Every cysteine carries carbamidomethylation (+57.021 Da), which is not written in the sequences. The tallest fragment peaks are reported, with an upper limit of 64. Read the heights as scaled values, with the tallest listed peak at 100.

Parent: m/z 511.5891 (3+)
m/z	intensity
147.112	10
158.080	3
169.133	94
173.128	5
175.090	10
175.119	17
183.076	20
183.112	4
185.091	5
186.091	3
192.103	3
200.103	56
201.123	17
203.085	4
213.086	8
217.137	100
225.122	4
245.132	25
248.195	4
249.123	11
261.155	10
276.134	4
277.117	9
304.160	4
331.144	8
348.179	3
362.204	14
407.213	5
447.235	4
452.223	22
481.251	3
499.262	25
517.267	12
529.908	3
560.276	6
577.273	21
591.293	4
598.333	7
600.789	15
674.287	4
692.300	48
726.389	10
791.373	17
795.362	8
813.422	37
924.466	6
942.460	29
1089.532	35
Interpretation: IMAQFESGAVHTNK
P(correct): 0.99
Competing matches: none found
Modifications: none; Chemical formula: C66H105N19O21S; Explained intensity: 61%; Bond coverage: 10 of 13; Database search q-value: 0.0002; Source protein: Uncharacterized protein F23B12.7 (F23B12.7, Q19753); Species: Caenorhabditis elegans; Neutral mass: 1531.745 Da; Residues the ladder does not order: I1-M2, A3-Q4, G8-A9
Peak identities:
| m/z | ion |
|---|---|
| 147.112 | y1 |
| 175.090 | internal-MA-CO |
| 200.103 | internal-AQ |
| 203.085 | internal-MA |
| 217.137 | a2 |
| 245.132 | b2 |
| 249.123 | internal-FE-CO |
| 261.155 | y2 |
| 276.134 | internal-QF |
| 277.117 | internal-FE |
| 331.144 | internal-MAQ |
| 362.204 | y3 |
| 407.213 | y8(2+) |
| 452.223 | internal-VHTN |
| 481.251 | y4-H2O |
| 499.262 | y4 |
| 577.273 | b11-H2O(2+) |
| 591.293 | b5 |
| 598.333 | y5 |
| 600.789 | y11-NH3(2+) |
| 726.389 | y7 |
| 813.422 | y8 |
| 942.460 | y9 |
| 1089.532 | y10 |

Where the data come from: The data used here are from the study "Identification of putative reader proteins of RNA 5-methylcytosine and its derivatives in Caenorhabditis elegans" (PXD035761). The sample was obtained from Caenorhabditis elegans. Sample details: material: whole worm lysate, RNA bait pulldown; time: gravid adult; medium: NGM plates with E. coli HB101. Enzyme used for proteolysis: trypsin. The instrument used was Q Exactive. Fragment m/z values are singly charged equivalents where a charge could be assigned, and as recorded otherwise.